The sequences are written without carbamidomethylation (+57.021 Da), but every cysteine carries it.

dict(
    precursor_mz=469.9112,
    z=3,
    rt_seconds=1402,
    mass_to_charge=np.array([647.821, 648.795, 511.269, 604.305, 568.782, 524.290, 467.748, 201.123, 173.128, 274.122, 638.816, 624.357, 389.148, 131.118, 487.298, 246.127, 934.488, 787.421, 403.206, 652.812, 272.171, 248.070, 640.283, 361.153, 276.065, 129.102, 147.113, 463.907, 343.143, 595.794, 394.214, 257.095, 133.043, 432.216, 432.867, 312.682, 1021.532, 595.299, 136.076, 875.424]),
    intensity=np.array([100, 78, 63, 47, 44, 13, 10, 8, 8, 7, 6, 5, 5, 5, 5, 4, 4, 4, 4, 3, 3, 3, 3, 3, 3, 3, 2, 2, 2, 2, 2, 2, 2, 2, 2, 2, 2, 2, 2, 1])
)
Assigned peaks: immonium C(cam) 133.04, immonium Y 136.08, a2 173.13, b2 201.12, CI-CO internal 246.13, SC internal 248.07, y2 272.17, CI internal 274.12, y5 2+ 312.68, b3-H2O 343.14, b3 361.15, y6 2+ 394.21, y9 3+ 403.21, y10 3+ 432.22, prec-H2O 3+ 463.91, y7 2+ 467.75, y4 487.30, y8 2+ 524.29, b9 2+ 568.78, y9-H2O 2+ 595.30, y9-NH3 2+ 595.79, y9 2+ 604.31, y5 624.36, y10-H2O 2+ 638.82, y10 2+ 647.82, y6 787.42, y7 934.49
Call: ISCIFYHSKPR
Probability correct: 99%
Mods: only the fixed ones; Calculated mass: 1406.7129 Da; Precursor mass error: -0.8 ppm; Intensity explained: 63%; Backbone bonds with an ion: 8 of 10; Neutral mass: 1406.712 Da; Order not shown by the fragments: S8-K9, P10-R11

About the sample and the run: Sample details: run type: standard. Fragmentation was done with HCD. Material: synthetic peptides.